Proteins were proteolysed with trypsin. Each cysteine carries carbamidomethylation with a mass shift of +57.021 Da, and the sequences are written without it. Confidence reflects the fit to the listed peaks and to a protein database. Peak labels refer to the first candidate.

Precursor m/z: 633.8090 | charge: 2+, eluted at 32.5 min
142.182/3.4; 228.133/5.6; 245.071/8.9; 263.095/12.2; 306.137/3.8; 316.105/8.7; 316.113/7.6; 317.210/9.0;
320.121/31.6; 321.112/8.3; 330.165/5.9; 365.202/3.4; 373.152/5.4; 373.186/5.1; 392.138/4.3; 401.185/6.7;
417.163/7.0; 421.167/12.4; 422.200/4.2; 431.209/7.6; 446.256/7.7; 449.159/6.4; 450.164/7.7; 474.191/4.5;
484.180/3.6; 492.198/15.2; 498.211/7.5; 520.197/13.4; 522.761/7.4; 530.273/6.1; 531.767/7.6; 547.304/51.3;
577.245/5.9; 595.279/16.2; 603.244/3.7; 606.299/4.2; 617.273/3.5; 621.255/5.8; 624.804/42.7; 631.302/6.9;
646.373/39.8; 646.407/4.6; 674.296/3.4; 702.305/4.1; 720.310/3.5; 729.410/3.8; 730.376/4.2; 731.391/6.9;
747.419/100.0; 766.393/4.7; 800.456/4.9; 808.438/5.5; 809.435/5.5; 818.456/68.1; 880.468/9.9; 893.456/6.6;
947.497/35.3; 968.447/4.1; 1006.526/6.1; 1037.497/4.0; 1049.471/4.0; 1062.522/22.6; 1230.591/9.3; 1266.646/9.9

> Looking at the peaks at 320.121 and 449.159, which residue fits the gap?
The residue matching the gap of 129.038 is glutamate (E), residue mass 129.043.

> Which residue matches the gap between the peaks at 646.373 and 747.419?
Gap: 101.046 | Match: threonine (T) | Residue mass: 101.048

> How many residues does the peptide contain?
12 residues.

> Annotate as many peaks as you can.
446.256,y4
547.304,y5 +T
646.373,y6 +V
747.419,y7 +T
818.456,y8 +A
947.497,y9 +E
1062.522,y10 +D
531.767,y10^2+
320.121,b3 +GFD
449.159,b4 +E
520.197,b5 +A
720.310,b7 +TV
1049.471,b10 +TEV
530.273,y5-NH3
729.410,y7-H2O
522.761,y10-H2O^2+
702.305,b7-H2O
421.167,a4
624.804,prec-H2O^2+
316.113,internal DEA
330.165,internal VTE
431.209,internal TVTE

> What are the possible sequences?
GFDEATVTEVAK
Confidence: 99%
Other possibilities: none in contention

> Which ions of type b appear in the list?
b3, b4, b5, b7 and b10.

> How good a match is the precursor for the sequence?
Calculated m/z 633.8142 implies an error of -8.3 ppm.

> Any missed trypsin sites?
No.